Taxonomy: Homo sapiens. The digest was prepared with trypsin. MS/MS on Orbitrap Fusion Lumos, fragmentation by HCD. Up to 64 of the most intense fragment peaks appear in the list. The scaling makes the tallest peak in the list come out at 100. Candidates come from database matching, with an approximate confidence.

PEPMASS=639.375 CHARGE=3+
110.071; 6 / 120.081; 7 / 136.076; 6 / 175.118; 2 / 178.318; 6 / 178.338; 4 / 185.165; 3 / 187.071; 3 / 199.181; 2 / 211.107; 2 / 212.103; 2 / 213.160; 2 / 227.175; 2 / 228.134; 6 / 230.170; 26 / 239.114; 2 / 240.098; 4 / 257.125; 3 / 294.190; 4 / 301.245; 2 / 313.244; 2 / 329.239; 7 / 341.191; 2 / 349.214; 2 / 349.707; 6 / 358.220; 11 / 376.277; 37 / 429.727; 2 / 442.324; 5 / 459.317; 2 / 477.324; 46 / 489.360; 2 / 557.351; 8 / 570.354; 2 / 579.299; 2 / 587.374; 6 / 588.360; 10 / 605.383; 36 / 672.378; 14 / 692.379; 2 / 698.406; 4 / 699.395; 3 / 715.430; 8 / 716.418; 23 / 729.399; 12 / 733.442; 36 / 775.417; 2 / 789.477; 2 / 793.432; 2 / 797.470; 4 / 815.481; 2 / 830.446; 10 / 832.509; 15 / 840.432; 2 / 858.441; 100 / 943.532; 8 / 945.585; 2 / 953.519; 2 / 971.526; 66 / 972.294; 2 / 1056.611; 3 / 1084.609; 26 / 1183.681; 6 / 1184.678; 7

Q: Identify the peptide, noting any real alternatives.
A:
#1 (tmt)-VLDDGELLVQQTK(tmt) [very strong, 99%]

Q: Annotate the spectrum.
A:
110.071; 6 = unknown / 120.081; 7 = unknown / 136.076; 6 = unknown / 175.118; 2 = unknown / 178.318; 6 = unknown / 178.338; 4 = unknown / 185.165; 3 = internal LV-CO / 187.071; 3 = internal GE / 199.181; 2 = internal LL-CO / 211.107; 2 = unknown / 212.103; 2 = unknown / 213.160; 2 = internal LV / 227.175; 2 = internal LL / 228.134; 6 = internal VQ / 230.170; 26 = cleaved tag / 239.114; 2 = unknown / 240.098; 4 = unknown / 257.125; 3 = internal QQ / 294.190; 4 = y3-H2O++ / 301.245; 2 = a1+ / 313.244; 2 = unknown / 329.239; 7 = b1+ / 341.191; 2 = unknown / 349.214; 2 = unknown / 349.707; 6 = unknown / 358.220; 11 = y4-H2O++ / 376.277; 37 = y1+ / 429.727; 2 = unknown / 442.324; 5 = b2+ / 459.317; 2 = y2-H2O+ / 477.324; 46 = y2+ / 489.360; 2 = unknown / 557.351; 8 = b3+ / 570.354; 2 = unknown / 579.299; 2 = unknown / 587.374; 6 = y3-H2O+ / 588.360; 10 = y3-NH3+ / 605.383; 36 = y3+ / 672.378; 14 = b4+ / 692.379; 2 = unknown / 698.406; 4 = unknown / 699.395; 3 = unknown / 715.430; 8 = y4-H2O+ / 716.418; 23 = y4-NH3+ / 729.399; 12 = b5+ / 733.442; 36 = y4+ / 775.417; 2 = unknown / 789.477; 2 = unknown / 793.432; 2 = unknown / 797.470; 4 = unknown / 815.481; 2 = y5-NH3+ / 830.446; 10 = a6+ / 832.509; 15 = y5+ / 840.432; 2 = b6-H2O+ / 858.441; 100 = b6+ / 943.532; 8 = a7+ / 945.585; 2 = unknown / 953.519; 2 = b7-H2O+ / 971.526; 66 = b7+ / 972.294; 2 = unknown / 1056.611; 3 = a8+ / 1084.609; 26 = b8+ / 1183.681; 6 = b9+ / 1184.678; 7 = b9+ M+1

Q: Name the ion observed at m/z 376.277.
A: m/z 376.277 is due to y1+, that is, the last residue (K), charge 1+.